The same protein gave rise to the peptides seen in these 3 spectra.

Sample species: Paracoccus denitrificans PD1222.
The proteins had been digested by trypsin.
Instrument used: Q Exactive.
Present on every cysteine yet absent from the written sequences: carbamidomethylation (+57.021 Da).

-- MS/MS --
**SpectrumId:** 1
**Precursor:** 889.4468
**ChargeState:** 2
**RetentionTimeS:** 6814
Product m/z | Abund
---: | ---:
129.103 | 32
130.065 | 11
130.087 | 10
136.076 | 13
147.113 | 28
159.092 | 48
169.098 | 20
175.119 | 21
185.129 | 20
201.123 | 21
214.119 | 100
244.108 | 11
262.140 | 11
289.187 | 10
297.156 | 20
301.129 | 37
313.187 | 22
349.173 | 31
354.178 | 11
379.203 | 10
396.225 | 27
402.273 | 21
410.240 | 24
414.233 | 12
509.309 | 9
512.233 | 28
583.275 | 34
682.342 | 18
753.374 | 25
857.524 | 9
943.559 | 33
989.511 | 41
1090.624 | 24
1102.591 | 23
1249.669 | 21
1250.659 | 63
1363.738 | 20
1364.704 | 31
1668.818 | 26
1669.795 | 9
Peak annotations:
* 129.103 = y1-H2O
* 130.087 = y1-NH3
* 136.076 = Imm-Y
* 147.113 = y1
* 159.092 = Imm-W
* 244.108 = b2
* 262.140 = y2
* 301.129 = b3
* 349.173 = y3
* 512.233 = y4
* 583.275 = y5
* 682.342 = y6
* 753.374 = y7
* 989.511 = y9
* 1102.591 = y10
* 1249.669 = y11
* 1364.704 = y12
Leading candidate: WGGLDFLVHAVAYSDK (secure)
Another precursor seems to contribute: VNVTLCFSAAQAILAAK [z=2] - b2 214.119, y3 289.187, b3 313.187, y4 402.273, b4 414.233, y10 943.559, y11 1090.624, y12 1250.659, y13 1363.738

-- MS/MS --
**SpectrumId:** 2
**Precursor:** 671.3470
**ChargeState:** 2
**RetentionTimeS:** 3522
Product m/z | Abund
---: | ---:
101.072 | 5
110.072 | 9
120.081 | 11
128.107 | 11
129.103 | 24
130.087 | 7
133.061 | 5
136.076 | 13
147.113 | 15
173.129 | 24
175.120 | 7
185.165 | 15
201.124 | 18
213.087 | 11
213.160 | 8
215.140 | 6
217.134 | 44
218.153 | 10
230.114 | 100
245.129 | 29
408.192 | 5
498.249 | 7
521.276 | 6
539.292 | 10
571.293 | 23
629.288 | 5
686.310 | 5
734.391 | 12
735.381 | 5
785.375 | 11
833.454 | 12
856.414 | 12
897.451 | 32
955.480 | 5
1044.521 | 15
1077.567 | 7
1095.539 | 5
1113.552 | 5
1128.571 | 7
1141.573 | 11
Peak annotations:
* 120.081 = Imm-F
* 129.103 = y1-H2O
* 130.087 = y1-NH3
* 136.076 = Imm-Y
* 147.113 = y1
* 173.129 = a2
* 201.124 = b2
* 218.153 = y2
* 408.192 = int PFY
* 521.276 = y5
* 539.292 = y10-CH4SO(2+)
* 571.293 = y10(2+)
* 734.391 = y7
* 833.454 = y8-CH4SO
* 897.451 = y8
* 1044.521 = y9
* 1141.573 = y10
Leading candidate: VTPFYNVM(+15.99)GVAK (secure)

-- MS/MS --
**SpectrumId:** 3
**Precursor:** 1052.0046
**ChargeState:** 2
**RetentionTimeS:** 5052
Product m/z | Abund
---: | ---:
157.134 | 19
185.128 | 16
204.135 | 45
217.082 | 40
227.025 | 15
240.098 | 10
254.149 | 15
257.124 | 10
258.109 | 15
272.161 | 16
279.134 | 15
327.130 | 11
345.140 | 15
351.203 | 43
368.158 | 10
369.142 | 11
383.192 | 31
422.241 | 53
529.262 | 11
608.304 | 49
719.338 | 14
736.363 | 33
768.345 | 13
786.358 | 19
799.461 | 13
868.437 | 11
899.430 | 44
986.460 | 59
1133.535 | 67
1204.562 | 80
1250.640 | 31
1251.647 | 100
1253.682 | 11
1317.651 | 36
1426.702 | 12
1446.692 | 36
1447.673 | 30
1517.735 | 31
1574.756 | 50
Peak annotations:
* 157.134 = a2
* 185.128 = b2
* 204.135 = y2
* 217.082 = int SE
* 240.098 = int EQ-H2O
* 254.149 = b3-H2O
* 257.124 = int QGA
* 258.109 = int EQ
* 272.161 = b3
* 327.130 = int SEQ-H2O
* 345.140 = int SEQ
* 351.203 = y3
* 383.192 = b4-H2O
* 422.241 = y4
* 529.262 = b5
* 608.304 = y6
* 719.338 = y7-NH3
* 736.363 = y7
* 768.345 = b8-H2O
* 786.358 = b8
* 986.460 = y9
* 1133.535 = y10
* 1317.651 = y12
* 1446.692 = y13
* 1517.735 = y14
* 1574.756 = y15
Leading candidate: ALSEQGAELAFSYQGEAFGK (secure)

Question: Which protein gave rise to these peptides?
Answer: Enoyl-[acyl-carrier-protein] reductase [NADH] (Pden_1651, A1B2K4).

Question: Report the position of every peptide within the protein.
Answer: ALSEQGAELAFSYQGEAFGK (28-47), WGGLDFLVHAVAYSDK (83-98), VTPFYNVMGVAK (152-163).

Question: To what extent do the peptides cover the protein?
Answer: 18% of the sequence (48 out of 262 residues).